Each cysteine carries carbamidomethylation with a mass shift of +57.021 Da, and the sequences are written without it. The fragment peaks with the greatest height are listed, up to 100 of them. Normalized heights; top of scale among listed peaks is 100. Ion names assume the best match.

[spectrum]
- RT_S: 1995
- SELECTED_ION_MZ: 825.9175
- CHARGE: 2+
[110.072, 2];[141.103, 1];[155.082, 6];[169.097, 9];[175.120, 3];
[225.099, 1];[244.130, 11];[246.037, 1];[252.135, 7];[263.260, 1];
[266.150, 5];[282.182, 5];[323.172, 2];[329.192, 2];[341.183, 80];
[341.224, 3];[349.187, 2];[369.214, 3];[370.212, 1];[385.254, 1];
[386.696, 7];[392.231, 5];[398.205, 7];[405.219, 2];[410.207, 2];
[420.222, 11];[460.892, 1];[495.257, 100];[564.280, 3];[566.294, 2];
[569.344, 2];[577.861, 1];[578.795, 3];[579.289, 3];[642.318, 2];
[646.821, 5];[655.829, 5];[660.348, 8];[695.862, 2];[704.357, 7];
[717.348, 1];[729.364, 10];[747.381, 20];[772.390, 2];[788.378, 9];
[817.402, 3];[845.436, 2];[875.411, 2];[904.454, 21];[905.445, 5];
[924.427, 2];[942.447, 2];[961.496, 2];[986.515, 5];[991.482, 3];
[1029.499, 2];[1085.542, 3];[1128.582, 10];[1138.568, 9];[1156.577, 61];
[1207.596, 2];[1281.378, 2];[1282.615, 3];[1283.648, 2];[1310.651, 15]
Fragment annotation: 244.130 y3 +PAG | 341.183 y4 +P | 398.205 y5 +G | 495.257 y6 +P | 566.294 y7 +A | 904.454 y11 | 991.482 y12 +S | 1282.615 y15 +PGH | 169.097 b2 +PA | 282.182 b3 +L | 369.214 b4 +S | 660.348 b7 +PGH | 747.381 b8 +S | 1085.542 b12 | 1156.577 b13 +A | 578.795 b13++ | 1310.651 b15 +PG | 655.829 b15++ | 704.357 b16++ +P | 323.172 y4-H2O | 729.364 b8-H2O | 1138.568 b13-H2O | 646.821 b15-H2O++ | 141.103 a2 | 1128.582 a13 | 817.402 p-NH3++ | 155.082 PG internal | 225.099 HS internal | 252.135 PGP internal | 266.150 PPA internal | 349.187 PGPP internal | 410.207 PPSGA internal | 420.222 PGPPA internal | 110.072 immonium H
Leading candidate: PALSPGHSPPSGAPGPPAG
ID confidence: confident, 99%
Formula: C73H111N21O23; Theoretical neutral mass: 1649.8162 Da; Bond coverage: 10 of 18; Protein match: von Willebrand factor C and EGF domain-containing protein (VWCE, Q96DN2); Species: Homo sapiens; Precursor neutral mass: 1649.820 Da; Order not shown by the fragments: P1-A2, P5-H7, P9-G12, P17-G19

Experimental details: Organism(s): Homo sapiens. The fragmentation method was HCD.